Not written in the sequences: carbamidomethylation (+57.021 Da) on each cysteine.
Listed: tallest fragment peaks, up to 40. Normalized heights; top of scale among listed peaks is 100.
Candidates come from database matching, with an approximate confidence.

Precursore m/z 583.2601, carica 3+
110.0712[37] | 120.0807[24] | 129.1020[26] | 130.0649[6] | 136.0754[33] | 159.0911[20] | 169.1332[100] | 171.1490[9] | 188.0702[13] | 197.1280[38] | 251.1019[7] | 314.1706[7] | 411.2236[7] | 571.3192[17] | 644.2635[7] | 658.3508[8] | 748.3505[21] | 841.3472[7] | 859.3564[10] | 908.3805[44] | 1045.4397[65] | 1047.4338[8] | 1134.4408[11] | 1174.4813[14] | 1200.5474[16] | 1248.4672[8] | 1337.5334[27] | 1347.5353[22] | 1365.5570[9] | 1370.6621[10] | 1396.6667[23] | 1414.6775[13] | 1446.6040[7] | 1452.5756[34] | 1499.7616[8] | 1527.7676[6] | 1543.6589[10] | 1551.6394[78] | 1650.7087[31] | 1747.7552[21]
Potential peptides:
  PVVDYEHCSRWNW, secure
Mods: only the fixed ones
Monoisotopic mass: 1746.7573 Da
Error: +0.7 ppm
Cleavages seen: 9 of 12
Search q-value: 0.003
Organism: Mus musculus
Precursor neutral mass: 1746.758 Da
Order taken from the database: S9-N12
Fragment assignments: 169.1332 = a2, 1551.6394 = y11, 1045.4397 = y7, 908.3805 = y6, 197.1280 = b2, 110.0712 = immonium H, 1452.5756 = y10, 136.0754 = immonium Y, 1650.7087 = y12, 1337.5334 = y9, 748.3505 = y5, 1747.7552 = precursor, 159.0911 = immonium W, 1174.4813 = y8, 1543.6589 = b12, 314.1706 = internal-VVD, 411.2236 = b4

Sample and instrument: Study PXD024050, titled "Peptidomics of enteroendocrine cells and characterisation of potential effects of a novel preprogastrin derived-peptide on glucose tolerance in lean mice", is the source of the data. The sample under study is from Mus musculus. Keep in mind that nobody digested this sample with a protease before measuring it. The experiment used Q Exactive as its mass spectrometer.